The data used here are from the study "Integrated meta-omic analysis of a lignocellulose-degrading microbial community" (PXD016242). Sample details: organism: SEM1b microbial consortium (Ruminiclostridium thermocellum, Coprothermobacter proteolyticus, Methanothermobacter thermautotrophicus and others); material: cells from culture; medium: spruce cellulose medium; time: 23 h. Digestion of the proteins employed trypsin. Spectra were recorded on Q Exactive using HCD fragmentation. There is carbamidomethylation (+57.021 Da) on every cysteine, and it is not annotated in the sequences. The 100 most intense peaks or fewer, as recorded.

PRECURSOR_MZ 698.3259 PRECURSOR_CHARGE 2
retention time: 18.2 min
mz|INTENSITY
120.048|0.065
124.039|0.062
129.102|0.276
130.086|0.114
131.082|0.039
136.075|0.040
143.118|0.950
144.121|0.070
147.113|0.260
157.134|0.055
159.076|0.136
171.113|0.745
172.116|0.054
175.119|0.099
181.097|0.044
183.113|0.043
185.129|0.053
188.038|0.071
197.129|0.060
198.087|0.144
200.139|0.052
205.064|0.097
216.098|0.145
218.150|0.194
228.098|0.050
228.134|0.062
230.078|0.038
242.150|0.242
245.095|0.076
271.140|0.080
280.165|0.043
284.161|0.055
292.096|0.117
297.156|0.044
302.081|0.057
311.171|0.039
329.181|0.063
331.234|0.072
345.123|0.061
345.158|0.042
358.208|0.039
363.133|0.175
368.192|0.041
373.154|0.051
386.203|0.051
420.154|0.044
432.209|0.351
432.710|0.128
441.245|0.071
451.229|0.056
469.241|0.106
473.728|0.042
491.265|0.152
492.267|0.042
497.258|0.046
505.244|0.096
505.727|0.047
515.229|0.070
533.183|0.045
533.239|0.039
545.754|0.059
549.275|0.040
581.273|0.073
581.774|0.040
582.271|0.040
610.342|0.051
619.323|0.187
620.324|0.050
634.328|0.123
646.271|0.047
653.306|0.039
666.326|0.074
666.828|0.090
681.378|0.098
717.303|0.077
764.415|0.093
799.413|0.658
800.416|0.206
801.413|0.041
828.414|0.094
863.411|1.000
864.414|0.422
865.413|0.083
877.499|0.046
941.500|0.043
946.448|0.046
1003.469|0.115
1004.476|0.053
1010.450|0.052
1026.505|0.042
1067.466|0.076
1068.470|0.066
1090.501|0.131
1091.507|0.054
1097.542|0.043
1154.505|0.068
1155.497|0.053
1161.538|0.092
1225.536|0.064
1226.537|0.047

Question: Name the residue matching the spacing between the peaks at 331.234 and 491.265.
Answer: The two peaks differ by 160.031; this matches cysteine (C) with carbamidomethylation, residue mass 160.031.

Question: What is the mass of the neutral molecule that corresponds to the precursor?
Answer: In daltons, 1394.637, from (m/z − 1.00728) × 2.

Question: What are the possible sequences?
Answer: GIASGM(ox)PM(ox)GACLAK, 99%

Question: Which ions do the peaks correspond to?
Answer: 129.102 y1-H2O | 130.086 y1-NH3 | 131.082 int(AS-CO) | 143.118 a2 | 144.121 a2 iso1 | 147.113 y1 | 157.134 int(IA-CO) | 159.076 int(AS) | 171.113 b2 | 172.116 b2 iso1 | 185.129 int(IA) | 198.087 int(ASG-H2O) | 200.139 y2-H2O | 205.064 int(GM(ox)) | 216.098 int(ASG) | 218.150 y2 | 242.150 b3 | 245.095 int(M(ox)P) | 292.096 int(SGM(ox)) | 311.171 b4-H2O | 329.181 b4 | 331.234 y3 | 345.158 int(ACL) | 358.208 a5 | 363.133 int(ASGM(ox)) | 368.192 b5-H2O | 373.154 int(PM(ox)GA) | 386.203 b5 | 432.209 y8++ | 432.710 y8++ iso1 | 469.241 b6-CH4SO | 473.728 y9-CH4SO++ | 491.265 y4 | 492.267 y4 iso1 | 505.244 a6 | 505.727 y9++ | 515.229 b6-H2O | 533.183 int(PM(ox)GAC) | 533.239 b6 | 619.323 y6 | 620.324 y6 iso1 | 646.271 int(PM(ox)GACL) | 666.326 prec-CH4SO++ | 666.828 prec-CH4SO++ iso1 | 799.413 y8-CH4SO | 800.416 y8-CH4SO iso1 | 801.413 y8-CH4SO iso2 | 863.411 y8 | 864.414 y8 iso1 | 865.413 y8 iso2 | 946.448 y9-CH4SO | 1003.469 y10-CH4SO | 1004.476 y10-CH4SO iso1 | 1010.450 y9 | 1067.466 y10 | 1068.470 y10 iso1 | 1090.501 y11-CH4SO | 1091.507 y11-CH4SO iso1 | 1154.505 y11 | 1161.538 y12-CH4SO | 1225.536 y12 | 1226.537 y12 iso1